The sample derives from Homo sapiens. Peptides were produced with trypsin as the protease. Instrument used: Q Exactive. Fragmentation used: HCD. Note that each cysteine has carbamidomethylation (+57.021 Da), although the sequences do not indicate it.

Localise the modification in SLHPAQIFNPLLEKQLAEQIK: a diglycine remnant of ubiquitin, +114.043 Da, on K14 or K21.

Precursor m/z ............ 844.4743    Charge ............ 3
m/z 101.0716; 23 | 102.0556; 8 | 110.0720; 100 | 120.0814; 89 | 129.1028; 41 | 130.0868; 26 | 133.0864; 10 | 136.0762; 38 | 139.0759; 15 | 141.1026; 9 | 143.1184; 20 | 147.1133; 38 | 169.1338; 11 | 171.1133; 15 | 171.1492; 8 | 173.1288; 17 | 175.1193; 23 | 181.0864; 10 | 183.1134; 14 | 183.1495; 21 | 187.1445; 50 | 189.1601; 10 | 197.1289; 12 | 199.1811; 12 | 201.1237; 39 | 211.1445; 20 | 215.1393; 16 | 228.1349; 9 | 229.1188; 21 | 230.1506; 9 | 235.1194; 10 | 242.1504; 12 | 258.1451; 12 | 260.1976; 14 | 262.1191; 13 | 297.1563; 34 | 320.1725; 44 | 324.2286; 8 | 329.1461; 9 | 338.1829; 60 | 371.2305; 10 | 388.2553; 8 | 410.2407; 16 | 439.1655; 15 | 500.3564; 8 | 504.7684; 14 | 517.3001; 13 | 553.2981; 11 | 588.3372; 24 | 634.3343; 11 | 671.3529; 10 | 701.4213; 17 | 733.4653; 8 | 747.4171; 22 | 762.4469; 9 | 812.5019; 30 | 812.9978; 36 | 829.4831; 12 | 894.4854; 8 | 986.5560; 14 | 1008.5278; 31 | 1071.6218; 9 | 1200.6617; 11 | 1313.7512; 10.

Site assignment: K14 (SLHPAQIFNPLLEK(gg)QLAEQIK). Fits K14, not K21: y_1 at 147.1133, y_5 at 588.3372 and y_6 at 701.4213.

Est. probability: 99%
Ions assigned:
- imm Q, 101.0716
- imm E, 102.0556
- imm H, 110.0720
- imm F, 120.0814
- y_1-H2O, 129.1028
- y_1-NH3, 130.0868
- y_1, 147.1133
- a_2, 173.1288
- b_2-H2O, 183.1134
- int PL-CO, 183.1495
- b_2, 201.1237
- int PL, 211.1445
- int HP, 235.1194
- int QI, 242.1504
- y_2, 260.1976
- int FN, 262.1191
- int PAQ, 297.1563
- b_3-H2O, 320.1725
- int PLL, 324.2286
- int AEQ, 329.1461
- b_3, 338.1829
- y_3-NH3, 371.2305
- y_3, 388.2553
- int PAQI, 410.2407
- b_9²⁺, 504.7684
- y_4, 517.3001
- b_10²⁺, 553.2981
- y_5, 588.3372
- b_6, 634.3343
- int PAQIFN, 671.3529
- y_6, 701.4213
- b_7, 747.4171
- y_12²⁺, 762.4469
- y_7, 829.4831
- b_8, 894.4854
- b_9, 1008.5278
- y_8, 1071.6218
- y_9, 1200.6617
- y_10, 1313.7512